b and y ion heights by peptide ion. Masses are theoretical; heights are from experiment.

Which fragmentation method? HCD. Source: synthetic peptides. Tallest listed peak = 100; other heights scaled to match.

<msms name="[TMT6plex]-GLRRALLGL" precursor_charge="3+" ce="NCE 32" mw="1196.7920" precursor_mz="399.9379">
<peak_list>
  <pt m_z="132.102" h="12" ion="y_1"/>
  <pt m_z="189.123" h="12" ion="y_2"/>
  <pt m_z="278.692" h="2" ion="b_3 2+"/>
  <pt m_z="287.192" h="21" ion="b_1"/>
  <pt m_z="302.207" h="1" ion="y_3"/>
  <pt m_z="356.743" h="3" ion="b_4 2+"/>
  <pt m_z="392.261" h="2" ion="b_5 2+"/>
  <pt m_z="399.769" h="7" ion="y_7 2+"/>
  <pt m_z="400.276" h="100" ion="b_2"/>
  <pt m_z="448.803" h="3" ion="b_6 2+"/>
  <pt m_z="505.345" h="3" ion="b_7 2+"/>
  <pt m_z="533.856" h="4" ion="b_8 2+"/>
</peak_list>
</msms>

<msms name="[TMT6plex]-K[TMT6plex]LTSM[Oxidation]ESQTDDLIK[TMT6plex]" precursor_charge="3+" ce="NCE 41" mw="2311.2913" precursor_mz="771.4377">
<peak_list>
  <pt m_z="294.218" h="16" ion="b_1 2+"/>
  <pt m_z="350.760" h="11" ion="b_2 2+"/>
  <pt m_z="376.276" h="100" ion="y_1"/>
  <pt m_z="401.284" h="25" ion="b_3 2+"/>
  <pt m_z="444.800" h="34" ion="b_4 2+"/>
  <pt m_z="489.360" h="49" ion="y_2"/>
  <pt m_z="518.317" h="4" ion="b_5 2+"/>
  <pt m_z="582.839" h="5" ion="b_6 2+"/>
  <pt m_z="587.428" h="25" ion="b_1"/>
  <pt m_z="602.444" h="38" ion="y_3"/>
  <pt m_z="626.355" h="3" ion="b_7 2+"/>
  <pt m_z="690.384" h="1" ion="b_8 2+"/>
  <pt m_z="700.512" h="9" ion="b_2"/>
  <pt m_z="717.471" h="22" ion="y_4"/>
  <pt m_z="801.560" h="7" ion="b_3"/>
  <pt m_z="832.498" h="14" ion="y_5"/>
  <pt m_z="855.935" h="2" ion="b_11 2+"/>
  <pt m_z="888.592" h="8" ion="b_4"/>
  <pt m_z="933.545" h="12" ion="y_6"/>
  <pt m_z="1061.604" h="1" ion="y_7"/>
  <pt m_z="1148.636" h="3" ion="y_8"/>
  <pt m_z="1277.679" h="1" ion="y_9"/>
</peak_list>
</msms>

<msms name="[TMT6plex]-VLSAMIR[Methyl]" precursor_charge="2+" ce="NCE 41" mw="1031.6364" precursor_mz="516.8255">
<peak_list>
  <pt m_z="189.135" h="100" ion="y_1"/>
  <pt m_z="302.219" h="3" ion="y_2"/>
  <pt m_z="329.239" h="39" ion="b_1"/>
  <pt m_z="433.259" h="3" ion="y_3"/>
  <pt m_z="442.323" h="18" ion="b_2"/>
  <pt m_z="504.296" h="6" ion="y_4"/>
  <pt m_z="529.355" h="34" ion="b_3"/>
  <pt m_z="591.328" h="17" ion="y_5"/>
  <pt m_z="600.392" h="90" ion="b_4"/>
  <pt m_z="704.412" h="32" ion="y_6"/>
  <pt m_z="731.432" h="50" ion="b_5"/>
  <pt m_z="844.516" h="5" ion="b_6"/>
</peak_list>
</msms>

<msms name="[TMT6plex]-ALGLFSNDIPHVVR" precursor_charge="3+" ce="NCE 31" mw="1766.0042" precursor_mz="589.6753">
<peak_list>
  <pt m_z="175.119" h="7" ion="y_1"/>
  <pt m_z="255.661" h="7" ion="y_4 2+"/>
  <pt m_z="274.187" h="3" ion="y_2"/>
  <pt m_z="304.187" h="36" ion="y_5 2+"/>
  <pt m_z="360.729" h="3" ion="y_6 2+"/>
  <pt m_z="373.256" h="7" ion="y_3"/>
  <pt m_z="414.291" h="3" ion="b_2"/>
  <pt m_z="471.313" h="12" ion="b_3"/>
  <pt m_z="510.315" h="10" ion="y_4"/>
  <pt m_z="518.780" h="3" ion="y_9 2+"/>
  <pt m_z="584.397" h="44" ion="b_4"/>
  <pt m_z="607.367" h="100" ion="y_5"/>
  <pt m_z="697.885" h="3" ion="b_11 2+"/>
  <pt m_z="720.452" h="9" ion="y_6"/>
  <pt m_z="731.465" h="29" ion="b_5"/>
  <pt m_z="818.497" h="9" ion="b_6"/>
  <pt m_z="835.478" h="8" ion="y_7"/>
  <pt m_z="932.540" h="2" ion="b_7"/>
  <pt m_z="949.521" h="6" ion="y_8"/>
  <pt m_z="1036.553" h="8" ion="y_9"/>
  <pt m_z="1047.567" h="41" ion="b_8"/>
  <pt m_z="1160.651" h="8" ion="b_9"/>
</peak_list>
</msms>

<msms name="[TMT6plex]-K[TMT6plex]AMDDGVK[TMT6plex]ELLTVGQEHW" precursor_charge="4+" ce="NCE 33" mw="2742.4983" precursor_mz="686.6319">
<peak_list>
  <pt m_z="205.097" h="8" ion="y_1"/>
  <pt m_z="342.156" h="48" ion="y_2"/>
  <pt m_z="452.770" h="21" ion="b_4 2+"/>
  <pt m_z="471.199" h="7" ion="y_3"/>
  <pt m_z="510.283" h="33" ion="b_5 2+"/>
  <pt m_z="554.655" h="20" ion="b_9 3+"/>
  <pt m_z="592.350" h="30" ion="b_10 3+"/>
  <pt m_z="630.044" h="43" ion="b_11 3+"/>
  <pt m_z="656.279" h="12" ion="y_5"/>
  <pt m_z="663.727" h="51" ion="b_12 3+"/>
  <pt m_z="696.750" h="25" ion="b_13 3+"/>
  <pt m_z="715.757" h="41" ion="b_14 3+"/>
  <pt m_z="758.443" h="40" ion="b_15 3+"/>
  <pt m_z="801.457" h="100" ion="b_16 3+"/>
  <pt m_z="856.395" h="9" ion="y_7"/>
  <pt m_z="862.980" h="8" ion="y_13 2+"/>
  <pt m_z="920.494" h="8" ion="y_14 2+"/>
  <pt m_z="944.563" h="14" ion="b_11 2+"/>
  <pt m_z="995.087" h="10" ion="b_12 2+"/>
  <pt m_z="1044.621" h="5" ion="b_13 2+"/>
</peak_list>
</msms>

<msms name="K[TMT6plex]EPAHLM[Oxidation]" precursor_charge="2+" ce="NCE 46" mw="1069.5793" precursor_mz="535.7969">
<peak_list>
  <pt m_z="166.053" h="16" ion="y_1"/>
  <pt m_z="279.137" h="11" ion="y_2"/>
  <pt m_z="396.732" h="8" ion="b_5 2+"/>
  <pt m_z="416.196" h="6" ion="y_3"/>
  <pt m_z="453.274" h="1" ion="b_6 2+"/>
  <pt m_z="487.308" h="78" ion="b_2"/>
  <pt m_z="584.361" h="4" ion="b_3"/>
  <pt m_z="655.398" h="100" ion="b_4"/>
  <pt m_z="792.457" h="1" ion="b_5"/>
</peak_list>
</msms>

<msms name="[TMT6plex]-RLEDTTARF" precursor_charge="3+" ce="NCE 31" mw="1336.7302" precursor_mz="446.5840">
<peak_list>
  <pt m_z="166.086" h="11" ion="y_1"/>
  <pt m_z="193.639" h="6" ion="b_1 2+"/>
  <pt m_z="314.703" h="13" ion="b_3 2+"/>
  <pt m_z="322.187" h="3" ion="y_2"/>
  <pt m_z="372.216" h="74" ion="b_4 2+"/>
  <pt m_z="393.224" h="18" ion="y_3"/>
  <pt m_z="422.740" h="8" ion="b_5 2+"/>
  <pt m_z="473.264" h="19" ion="b_6 2+"/>
  <pt m_z="494.272" h="100" ion="y_4"/>
  <pt m_z="508.782" h="19" ion="b_7 2+"/>
  <pt m_z="595.320" h="53" ion="y_5"/>
  <pt m_z="710.347" h="22" ion="y_6"/>
  <pt m_z="743.425" h="2" ion="b_4"/>
  <pt m_z="839.389" h="5" ion="y_7"/>
  <pt m_z="952.473" h="5" ion="y_8"/>
</peak_list>
</msms>

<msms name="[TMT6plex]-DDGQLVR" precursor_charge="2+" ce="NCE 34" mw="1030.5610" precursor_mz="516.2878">
<peak_list>
  <pt m_z="175.119" h="100" ion="y_1"/>
  <pt m_z="274.187" h="6" ion="y_2"/>
  <pt m_z="345.197" h="35" ion="b_1"/>
  <pt m_z="460.224" h="65" ion="b_2"/>
  <pt m_z="572.352" h="70" ion="y_5"/>
  <pt m_z="645.304" h="62" ion="b_4"/>
  <pt m_z="687.378" h="35" ion="y_6"/>
  <pt m_z="758.388" h="77" ion="b_5"/>
  <pt m_z="857.457" h="43" ion="b_6"/>
</peak_list>
</msms>

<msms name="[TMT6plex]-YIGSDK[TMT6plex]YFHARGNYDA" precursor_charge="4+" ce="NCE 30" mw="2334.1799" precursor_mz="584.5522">
<peak_list>
  <pt m_z="205.082" h="23" ion="y_2"/>
  <pt m_z="393.234" h="4" ion="b_1"/>
  <pt m_z="452.207" h="15" ion="y_8 2+"/>
  <pt m_z="506.318" h="6" ion="b_2"/>
  <pt m_z="523.954" h="15" ion="b_9 3+"/>
  <pt m_z="524.270" h="17" ion="y_11 3+"/>
  <pt m_z="525.741" h="4" ion="y_9 2+"/>
  <pt m_z="547.633" h="2" ion="b_10 3+"/>
  <pt m_z="561.832" h="69" ion="b_6 2+"/>
  <pt m_z="563.339" h="8" ion="b_3"/>
  <pt m_z="599.666" h="6" ion="b_11 3+"/>
  <pt m_z="618.674" h="2" ion="b_12 3+"/>
  <pt m_z="643.363" h="54" ion="b_7 2+"/>
  <pt m_z="650.371" h="2" ion="b_4"/>
  <pt m_z="656.688" h="42" ion="b_13 3+"/>
  <pt m_z="695.311" h="6" ion="y_6"/>
  <pt m_z="711.042" h="27" ion="b_14 3+"/>
  <pt m_z="716.897" h="44" ion="b_8 2+"/>
  <pt m_z="749.385" h="100" ion="b_15 3+"/>
  <pt m_z="765.398" h="19" ion="b_5"/>
  <pt m_z="766.348" h="21" ion="y_7"/>
  <pt m_z="785.427" h="2" ion="b_9 2+"/>
  <pt m_z="903.407" h="19" ion="y_8"/>
  <pt m_z="1050.475" h="4" ion="y_9"/>
</peak_list>
</msms>

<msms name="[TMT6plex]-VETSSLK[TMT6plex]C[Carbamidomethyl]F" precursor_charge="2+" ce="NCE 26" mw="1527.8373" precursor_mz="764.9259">
<peak_list>
  <pt m_z="329.239" h="70" ion="b_1"/>
  <pt m_z="458.281" h="58" ion="b_2"/>
  <pt m_z="559.329" h="29" ion="b_3"/>
  <pt m_z="602.371" h="100" ion="b_7 2+"/>
  <pt m_z="646.361" h="14" ion="b_4"/>
  <pt m_z="682.386" h="95" ion="b_8 2+"/>
  <pt m_z="683.375" h="40" ion="y_3"/>
  <pt m_z="733.393" h="61" ion="b_5"/>
  <pt m_z="796.459" h="15" ion="y_4"/>
  <pt m_z="846.477" h="28" ion="b_6"/>
  <pt m_z="883.491" h="25" ion="y_5"/>
  <pt m_z="970.523" h="33" ion="y_6"/>
  <pt m_z="1071.571" h="71" ion="y_7"/>
  <pt m_z="1200.613" h="88" ion="y_8"/>
</peak_list>
</msms>

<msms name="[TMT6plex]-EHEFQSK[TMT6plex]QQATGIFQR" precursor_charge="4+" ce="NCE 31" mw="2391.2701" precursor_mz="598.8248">
<peak_list>
  <pt m_z="175.119" h="15" ion="y_1"/>
  <pt m_z="225.627" h="2" ion="y_3 2+"/>
  <pt m_z="248.639" h="21" ion="b_2 2+"/>
  <pt m_z="282.169" h="1" ion="y_4 2+"/>
  <pt m_z="303.178" h="6" ion="y_2"/>
  <pt m_z="313.161" h="82" ion="b_3 2+"/>
  <pt m_z="359.213" h="12" ion="b_1"/>
  <pt m_z="361.203" h="5" ion="y_6 2+"/>
  <pt m_z="386.695" h="47" ion="b_4 2+"/>
  <pt m_z="396.722" h="1" ion="y_7 2+"/>
  <pt m_z="448.915" h="44" ion="b_7 3+"/>
  <pt m_z="450.246" h="36" ion="y_3"/>
  <pt m_z="450.724" h="58" ion="b_5 2+"/>
  <pt m_z="469.275" h="2" ion="y_10 3+"/>
  <pt m_z="491.601" h="57" ion="b_8 3+"/>
  <pt m_z="494.240" h="15" ion="b_6 2+"/>
  <pt m_z="496.272" h="55" ion="b_2"/>
  <pt m_z="498.286" h="7" ion="y_11 3+"/>
  <pt m_z="534.288" h="77" ion="b_9 3+"/>
  <pt m_z="540.972" h="1" ion="y_12 3+"/>
  <pt m_z="557.967" h="46" ion="b_10 3+"/>
  <pt m_z="563.330" h="17" ion="y_4"/>
  <pt m_z="591.649" h="8" ion="b_11 3+"/>
  <pt m_z="610.656" h="6" ion="b_12 3+"/>
  <pt m_z="620.352" h="69" ion="y_5"/>
  <pt m_z="625.314" h="56" ion="b_3"/>
  <pt m_z="633.009" h="1" ion="y_14 3+"/>
  <pt m_z="648.351" h="2" ion="b_13 3+"/>
  <pt m_z="672.869" h="37" ion="b_7 2+"/>
  <pt m_z="697.374" h="1" ion="b_14 3+"/>
  <pt m_z="703.409" h="28" ion="y_10 2+"/>
  <pt m_z="721.399" h="100" ion="y_6"/>
  <pt m_z="736.899" h="26" ion="b_8 2+"/>
  <pt m_z="740.060" h="2" ion="b_15 3+"/>
  <pt m_z="746.925" h="78" ion="y_11 2+"/>
  <pt m_z="772.383" h="29" ion="b_4"/>
  <pt m_z="792.436" h="77" ion="y_7"/>
  <pt m_z="800.928" h="13" ion="b_9 2+"/>
  <pt m_z="810.955" h="57" ion="y_12 2+"/>
  <pt m_z="836.446" h="14" ion="b_10 2+"/>
  <pt m_z="884.489" h="23" ion="y_13 2+"/>
  <pt m_z="886.970" h="3" ion="b_11 2+"/>
  <pt m_z="900.441" h="6" ion="b_5"/>
  <pt m_z="915.481" h="6" ion="b_12 2+"/>
  <pt m_z="920.495" h="29" ion="y_8"/>
  <pt m_z="949.010" h="4" ion="y_14 2+"/>
  <pt m_z="972.023" h="2" ion="b_13 2+"/>
  <pt m_z="987.473" h="2" ion="b_6"/>
  <pt m_z="1048.553" h="18" ion="y_9"/>
</peak_list>
</msms>

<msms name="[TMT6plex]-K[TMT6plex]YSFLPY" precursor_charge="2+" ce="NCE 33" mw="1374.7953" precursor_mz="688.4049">
<peak_list>
  <pt m_z="279.134" h="67" ion="y_2"/>
  <pt m_z="392.218" h="3" ion="y_3"/>
  <pt m_z="492.800" h="55" ion="b_4 2+"/>
  <pt m_z="549.342" h="100" ion="b_5 2+"/>
  <pt m_z="587.428" h="3" ion="b_1"/>
  <pt m_z="597.868" h="4" ion="b_6 2+"/>
  <pt m_z="750.491" h="1" ion="b_2"/>
  <pt m_z="837.523" h="2" ion="b_3"/>
  <pt m_z="984.592" h="9" ion="b_4"/>
  <pt m_z="1097.676" h="15" ion="b_5"/>
</peak_list>
</msms>